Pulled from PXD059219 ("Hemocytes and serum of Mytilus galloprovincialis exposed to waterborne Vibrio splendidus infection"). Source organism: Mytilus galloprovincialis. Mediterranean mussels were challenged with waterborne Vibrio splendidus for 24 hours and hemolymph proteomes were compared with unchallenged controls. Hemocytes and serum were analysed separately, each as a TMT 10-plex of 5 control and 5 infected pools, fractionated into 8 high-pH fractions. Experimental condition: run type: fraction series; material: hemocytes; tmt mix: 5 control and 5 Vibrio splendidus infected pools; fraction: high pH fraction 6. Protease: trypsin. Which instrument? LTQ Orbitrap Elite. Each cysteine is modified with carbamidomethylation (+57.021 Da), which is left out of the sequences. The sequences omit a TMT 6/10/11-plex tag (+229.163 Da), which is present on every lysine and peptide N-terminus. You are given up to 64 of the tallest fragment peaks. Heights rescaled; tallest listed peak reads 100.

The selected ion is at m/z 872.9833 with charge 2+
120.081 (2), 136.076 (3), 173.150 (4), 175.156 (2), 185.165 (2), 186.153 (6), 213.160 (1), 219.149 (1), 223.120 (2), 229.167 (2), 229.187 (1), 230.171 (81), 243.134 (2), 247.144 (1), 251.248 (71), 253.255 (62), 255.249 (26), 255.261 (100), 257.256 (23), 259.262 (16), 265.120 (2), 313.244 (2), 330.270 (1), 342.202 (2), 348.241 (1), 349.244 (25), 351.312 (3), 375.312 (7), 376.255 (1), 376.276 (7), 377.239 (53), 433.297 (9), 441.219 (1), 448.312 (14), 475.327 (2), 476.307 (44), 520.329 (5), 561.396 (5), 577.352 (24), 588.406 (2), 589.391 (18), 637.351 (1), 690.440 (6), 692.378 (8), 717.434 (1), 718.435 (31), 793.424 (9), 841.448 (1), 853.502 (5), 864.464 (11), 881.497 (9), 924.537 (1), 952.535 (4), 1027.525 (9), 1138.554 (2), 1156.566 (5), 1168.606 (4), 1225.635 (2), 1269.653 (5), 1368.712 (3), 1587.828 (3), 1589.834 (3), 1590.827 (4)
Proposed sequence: FVIEYATDGSGK
Estimated confidence: very high
Not ruled out: none close
Modifications: only the fixed ones
Theoretical neutral mass: 1743.9449 Da
Bond coverage: 11 of 11
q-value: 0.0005
Stretches of unproven order: none
Explained peaks: imm F (120.081), imm Y (136.076), int. VI-CO (185.165), int. VI (213.160), cleaved tag (230.171), int. IE (243.134), int. VIE (342.202), a1+ (349.244), y1+ (376.276), b1+ (377.239), y2+ (433.297), a2+ (448.312), b2+ (476.307), y3+ (520.329), a3+ (561.396), y4+ (577.352), b3+ (589.391), a4+ (690.440), y5+ (692.378), b4+ (718.435), y6+ (793.424), a5+ (853.502), y7+ (864.464), b5+ (881.497), a6+ (924.537), b6+ (952.535), y8+ (1027.525), y9-H2O+ (1138.554), y9+ (1156.566), b8+ (1168.606), b9+ (1225.635), y10+ (1269.653), y11+ (1368.712)